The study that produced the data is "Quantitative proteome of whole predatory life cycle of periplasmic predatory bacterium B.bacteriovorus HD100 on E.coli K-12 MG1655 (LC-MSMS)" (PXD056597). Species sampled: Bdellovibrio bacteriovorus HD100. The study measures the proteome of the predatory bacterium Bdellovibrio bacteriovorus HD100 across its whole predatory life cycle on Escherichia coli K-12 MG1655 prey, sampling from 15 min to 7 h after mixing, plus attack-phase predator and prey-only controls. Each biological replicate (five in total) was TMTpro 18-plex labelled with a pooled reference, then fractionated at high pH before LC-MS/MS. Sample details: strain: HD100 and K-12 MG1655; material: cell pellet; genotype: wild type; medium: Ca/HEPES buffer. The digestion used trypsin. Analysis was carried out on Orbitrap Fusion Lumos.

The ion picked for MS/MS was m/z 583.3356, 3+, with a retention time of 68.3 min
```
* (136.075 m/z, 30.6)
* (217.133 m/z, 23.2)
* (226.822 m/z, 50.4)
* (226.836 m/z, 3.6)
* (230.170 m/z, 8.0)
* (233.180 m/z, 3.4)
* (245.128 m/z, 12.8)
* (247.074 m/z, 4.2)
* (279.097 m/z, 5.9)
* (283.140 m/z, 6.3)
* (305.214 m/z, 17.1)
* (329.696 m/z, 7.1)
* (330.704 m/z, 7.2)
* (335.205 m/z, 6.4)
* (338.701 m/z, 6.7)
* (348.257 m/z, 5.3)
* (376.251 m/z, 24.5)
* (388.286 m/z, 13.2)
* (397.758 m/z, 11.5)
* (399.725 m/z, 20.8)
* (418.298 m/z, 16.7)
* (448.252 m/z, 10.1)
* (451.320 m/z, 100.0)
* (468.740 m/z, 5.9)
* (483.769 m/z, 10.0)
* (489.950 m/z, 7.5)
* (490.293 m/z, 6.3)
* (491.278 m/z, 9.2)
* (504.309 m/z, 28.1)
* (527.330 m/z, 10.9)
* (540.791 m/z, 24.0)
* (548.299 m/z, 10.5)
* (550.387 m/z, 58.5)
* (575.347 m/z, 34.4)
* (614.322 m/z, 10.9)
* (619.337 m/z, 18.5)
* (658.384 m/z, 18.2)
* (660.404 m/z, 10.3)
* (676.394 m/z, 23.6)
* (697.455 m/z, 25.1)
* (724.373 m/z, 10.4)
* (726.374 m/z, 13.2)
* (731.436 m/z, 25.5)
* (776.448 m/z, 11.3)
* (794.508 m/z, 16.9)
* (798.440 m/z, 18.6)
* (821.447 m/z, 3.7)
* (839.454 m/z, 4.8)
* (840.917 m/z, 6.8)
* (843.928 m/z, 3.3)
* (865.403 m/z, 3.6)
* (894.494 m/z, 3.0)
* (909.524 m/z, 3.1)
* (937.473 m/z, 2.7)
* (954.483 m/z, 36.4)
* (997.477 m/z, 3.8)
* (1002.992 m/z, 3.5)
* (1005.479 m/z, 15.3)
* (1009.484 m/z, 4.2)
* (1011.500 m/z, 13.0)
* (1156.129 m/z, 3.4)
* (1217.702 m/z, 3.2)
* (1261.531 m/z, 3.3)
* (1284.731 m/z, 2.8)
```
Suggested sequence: (+304.21)-AQATYDPFVK(+304.21) (prob. 0.99)
Monoisotopic mass: 1746.9802 Da | Matched intensity: 52% | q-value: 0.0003 | Protein match: HTTM domain-containing protein (Bd2868, Q6MJB3) | Protein positions: 309-318 | Taxon: Bdellovibrio bacteriovorus | Order not shown by the fragments: none
Explained peaks: imm Y = 136.075, internal PF-CO = 217.133, internal PF = 245.128, internal YD = 279.097, intact tag = 305.214, a1 = 348.257, b1 = 376.251, y4 2+ = 397.758, y1 = 451.320, b2 = 504.309, y2 = 550.387, b3 = 575.347, b4-H2O = 658.384, b4 = 676.394, y3 = 697.455, y4 = 794.508, b5-H2O = 821.447, b5 = 839.454, b6 = 954.483